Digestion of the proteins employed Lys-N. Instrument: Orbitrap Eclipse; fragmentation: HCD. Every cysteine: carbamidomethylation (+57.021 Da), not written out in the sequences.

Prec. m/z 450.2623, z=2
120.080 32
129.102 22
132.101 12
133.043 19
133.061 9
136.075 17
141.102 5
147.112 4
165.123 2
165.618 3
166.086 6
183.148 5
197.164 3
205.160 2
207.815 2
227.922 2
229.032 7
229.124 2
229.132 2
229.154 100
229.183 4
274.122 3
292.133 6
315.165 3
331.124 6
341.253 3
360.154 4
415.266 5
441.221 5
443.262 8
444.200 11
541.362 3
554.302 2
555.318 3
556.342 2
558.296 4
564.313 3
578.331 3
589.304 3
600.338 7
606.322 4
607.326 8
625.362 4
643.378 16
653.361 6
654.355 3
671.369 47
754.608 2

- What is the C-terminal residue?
  It is leucine or isoleucine (L/I).

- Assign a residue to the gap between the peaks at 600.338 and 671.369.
  The peaks are 71.031 apart, matching alanine (A) with residue mass 71.037.

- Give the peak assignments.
  132.10 [y1], 229.15 [y2], 341.25 [b3], 600.34 [b6], 671.37 [b7], 653.36 [b7-18], 643.38 [a7], 331.12 [int DSGA]

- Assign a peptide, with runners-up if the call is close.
  KVLDSGAPI [99%]

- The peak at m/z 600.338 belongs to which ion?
  The peak at m/z 600.338 comes from b6, that is, the first 6 residues (KVLDSG), charge 1+.

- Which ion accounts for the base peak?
  The m/z 229.154 peak is y2, meaning the last 2 residues (PI), charge 1+.

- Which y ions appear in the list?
  y1 and y2.

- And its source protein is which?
  ATP synthase F(1) complex subunit beta, mitochondrial (ATP5F1B, P06576), residues 124 to 132.